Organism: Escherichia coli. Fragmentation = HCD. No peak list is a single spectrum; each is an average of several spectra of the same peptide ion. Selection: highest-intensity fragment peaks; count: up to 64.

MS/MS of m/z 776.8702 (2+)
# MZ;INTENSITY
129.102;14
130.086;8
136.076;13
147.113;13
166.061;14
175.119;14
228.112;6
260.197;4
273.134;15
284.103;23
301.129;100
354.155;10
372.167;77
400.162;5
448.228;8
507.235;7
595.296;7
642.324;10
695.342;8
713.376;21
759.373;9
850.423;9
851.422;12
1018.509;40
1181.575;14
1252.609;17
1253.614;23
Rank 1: YHAYPAHAAFGGYK
Confidence: 99%
Competing matches: -
Mods: none; Elemental formula: C75H97N19O18; Calculated mass: 1551.7259 Da; Matched intensity: 77%; Protein's organism: Escherichia coli
Peak annotations: y1-H2O = 129.10 | y1-NH3 = 130.09 | Y immonium = 136.08 | y1 = 147.11 | a2 = 273.13 | b2 = 301.13 | b3-H2O = 354.16 | b3 = 372.17 | internal PAHAA = 448.23 | internal PAHAAF = 595.30 | y6 = 642.32 | y13²⁺ = 695.34 | y8 = 850.42 | y10 = 1018.51 | y11 = 1181.58 | y12 = 1252.61 | y12+i = 1253.61